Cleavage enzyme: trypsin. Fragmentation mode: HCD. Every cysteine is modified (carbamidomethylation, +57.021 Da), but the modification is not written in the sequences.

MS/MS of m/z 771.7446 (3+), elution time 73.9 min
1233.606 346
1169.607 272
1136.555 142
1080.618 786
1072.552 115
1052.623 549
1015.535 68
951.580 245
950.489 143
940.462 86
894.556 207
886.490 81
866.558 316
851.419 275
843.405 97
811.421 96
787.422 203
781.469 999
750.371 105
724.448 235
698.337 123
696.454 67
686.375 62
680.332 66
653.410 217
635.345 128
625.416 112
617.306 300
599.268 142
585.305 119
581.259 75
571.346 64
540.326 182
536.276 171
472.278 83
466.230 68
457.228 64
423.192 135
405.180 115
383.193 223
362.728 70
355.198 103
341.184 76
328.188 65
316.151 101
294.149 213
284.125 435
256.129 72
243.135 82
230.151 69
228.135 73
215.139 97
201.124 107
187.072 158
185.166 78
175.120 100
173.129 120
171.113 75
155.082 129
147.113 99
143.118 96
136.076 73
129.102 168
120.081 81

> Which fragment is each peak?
{"y1 +K": 147.113, "y2 +M(ox)": 294.149, "y3 +E": 423.192, "y4 +I": 536.276, "y5 +V": 635.345, "y6 +D": 750.371, "y7 +T": 851.419, "y8 +V": 950.489, "y10 +GE": 1136.555, "y11 +P": 1233.606, "y11(2+)": 617.306, "b5": 540.326, "b6 +I": 653.410, "b7 +A": 724.448, "b7(2+)": 362.728, "b8 +G": 781.469, "b9 +I": 894.556, "b10 +G": 951.580, "b11 +E": 1080.618, "y1-18": 129.102, "y2-64": 230.151, "y3-18": 405.180, "y4-64": 472.278, "y5-64": 571.346, "y6-64": 686.375, "y7-64": 787.422, "y8-64": 886.490, "y9-64": 1015.535, "y10-64": 1072.552, "y11-64": 1169.607, "y11-64(2+)": 585.305, "b2-17(2+)": 120.081, "a6": 625.416, "a7": 696.454, "a9": 866.558, "a11": 1052.623, "int AV-28": 143.118, "int PG": 155.082, "int AV": 171.113, "int VT-28": 173.129, "int GE": 187.072, "int VT": 201.124, "int IE-28": 215.139, "int NI": 228.135, "int IE": 243.135, "int GEP": 284.125, "int VTD": 316.151, "int DVI": 328.188, "int PGEV": 383.193, "int DVIE": 457.228, "int PGEVTD": 599.268}

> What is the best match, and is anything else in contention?
VRAVNIAGIGEPGEVTDVIEM(ox)K, probability 99%